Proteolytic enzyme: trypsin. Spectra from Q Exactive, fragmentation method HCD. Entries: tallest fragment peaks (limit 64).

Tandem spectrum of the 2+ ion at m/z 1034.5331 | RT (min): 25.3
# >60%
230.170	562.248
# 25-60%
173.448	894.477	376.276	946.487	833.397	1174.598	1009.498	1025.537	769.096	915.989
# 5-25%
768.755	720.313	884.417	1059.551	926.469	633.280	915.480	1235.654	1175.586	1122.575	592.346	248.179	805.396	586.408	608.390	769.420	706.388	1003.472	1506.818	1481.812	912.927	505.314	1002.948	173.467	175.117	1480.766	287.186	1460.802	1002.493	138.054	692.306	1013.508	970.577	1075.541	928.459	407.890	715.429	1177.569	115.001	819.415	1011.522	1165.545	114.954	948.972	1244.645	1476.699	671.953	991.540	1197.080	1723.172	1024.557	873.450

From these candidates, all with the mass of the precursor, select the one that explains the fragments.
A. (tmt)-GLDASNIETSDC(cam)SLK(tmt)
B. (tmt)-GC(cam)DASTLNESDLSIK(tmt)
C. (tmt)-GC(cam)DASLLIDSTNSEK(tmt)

C fits best. Totals of matched b and y ions: 2 for A, 6 for B and 18 for C.

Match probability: 99%
Fragment assignments: [(230.170, "tag ion"), (287.186, "b_1"), (376.276, "y_1"), (505.314, "y_2"), (562.248, "b_3"), (592.346, "y_3"), (633.280, "b_4"), (706.388, "y_4"), (720.313, "b_5"), (805.396, "a_6"), (833.397, "b_6"), (894.477, "y_6"), (928.459, "b_7-18"), (946.487, "b_7"), (1009.498, "y_7"), (1025.537, "precursor-18^2"), (1059.551, "b_8"), (1122.575, "y_8"), (1174.598, "b_9"), (1235.654, "y_9"), (1476.699, "b_12"), (1506.818, "y_12")]